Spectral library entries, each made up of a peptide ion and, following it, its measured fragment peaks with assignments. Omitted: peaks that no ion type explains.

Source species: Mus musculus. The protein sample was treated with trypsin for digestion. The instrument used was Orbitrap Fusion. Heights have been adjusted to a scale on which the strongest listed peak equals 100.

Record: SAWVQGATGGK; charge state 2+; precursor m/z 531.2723
903.464 ... 19% (y9)
717.390 ... 77% (y8)
618.319 ... 59% (y7)
601.294 ... 43% (y7-NH3)
600.310 ... 9% (y7-H2O)
490.261 ... 55% (y6)
443.725 ... 27% (y9-NH3^2)
362.203 ... 14% (y4)
345.156 ... 34% (b3)
286.155 ... 18% (internal WV)
261.155 ... 10% (y3)
258.160 ... 31% (internal WV-CO)
204.135 ... 7% (y2)
159.091 ... 100% (W immonium)
159.076 ... 13% (b2)
147.112 ... 9% (y1)
131.081 ... 24% (a2)
129.102 ... 8% (y1-H2O)
ID confidence: almost certain

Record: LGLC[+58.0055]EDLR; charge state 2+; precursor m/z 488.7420
863.392 ... 100% (y7)
806.373 ... 30% (y6)
693.288 ... 96% (y5)
532.273 ... 24% (y4)
403.691 ... 7% (y6^2)
403.231 ... 11% (y3)
288.203 ... 66% (y2)
284.197 ... 8% (b3)
275.105 ... 10% (internal LC[+58.0055])
271.178 ... 6% (y2-NH3)
247.112 ... 9% (internal LC[+58.0055]-CO)
175.119 ... 11% (y1)
171.113 ... 21% (b2)
143.118 ... 21% (a2)
ID confidence: almost certain

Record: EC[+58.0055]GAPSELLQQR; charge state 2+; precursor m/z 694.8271
1098.579 ... 14% (y10)
970.529 ... 100% (y8)
873.484 ... 7% (y7)
786.447 ... 8% (y6)
657.406 ... 6% (y5)
544.322 ... 10% (y4)
485.771 ... 27% (y8^2)
348.088 ... 12% (b3)
330.076 ... 26% (b3-H2O)
273.051 ... 5% (b2-H2O)
175.119 ... 6% (y1)
ID confidence: almost certain

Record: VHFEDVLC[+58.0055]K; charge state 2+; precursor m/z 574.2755
911.415 ... 100% (y7)
727.333 ... 13% (b6)
635.298 ... 10% (y5)
628.268 ... 18% (b5)
525.243 ... 64% (y8^2 iso1)
524.742 ... 64% (y8^2)
520.280 ... 18% (y4)
421.214 ... 14% (y3)
384.203 ... 13% (b3)
308.127 ... 37% (y2)
237.134 ... 74% (b2)
209.140 ... 15% (a2)
147.112 ... 35% (y1)
130.086 ... 16% (y1-NH3)
129.102 ... 69% (y1-H2O)
110.071 ... 27% (H immonium)
ID confidence: almost certain